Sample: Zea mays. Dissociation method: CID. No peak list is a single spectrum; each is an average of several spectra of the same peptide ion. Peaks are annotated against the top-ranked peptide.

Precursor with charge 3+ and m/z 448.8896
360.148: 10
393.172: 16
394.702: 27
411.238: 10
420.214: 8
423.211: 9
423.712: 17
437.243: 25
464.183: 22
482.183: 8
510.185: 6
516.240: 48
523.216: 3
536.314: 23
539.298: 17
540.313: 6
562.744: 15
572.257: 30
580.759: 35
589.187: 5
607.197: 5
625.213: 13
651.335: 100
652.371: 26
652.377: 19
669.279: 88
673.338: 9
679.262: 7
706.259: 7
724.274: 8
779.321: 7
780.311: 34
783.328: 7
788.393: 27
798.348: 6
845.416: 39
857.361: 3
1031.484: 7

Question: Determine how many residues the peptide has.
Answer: A total of 12 residues.

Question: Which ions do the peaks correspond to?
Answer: 394.70 (y6++), 420.21 (y3-NH3+), 423.21 (y7++), 437.24 (y3+), 516.24 (y9++), 536.31 (y4+), 572.26 (y10-NH3++), 580.76 (y10++), 651.34 (y5+), 788.39 (y6+), 845.42 (y7+), 1031.48 (y9+)

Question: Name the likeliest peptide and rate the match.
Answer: AIEGEGHDVYVR (prob. 99%)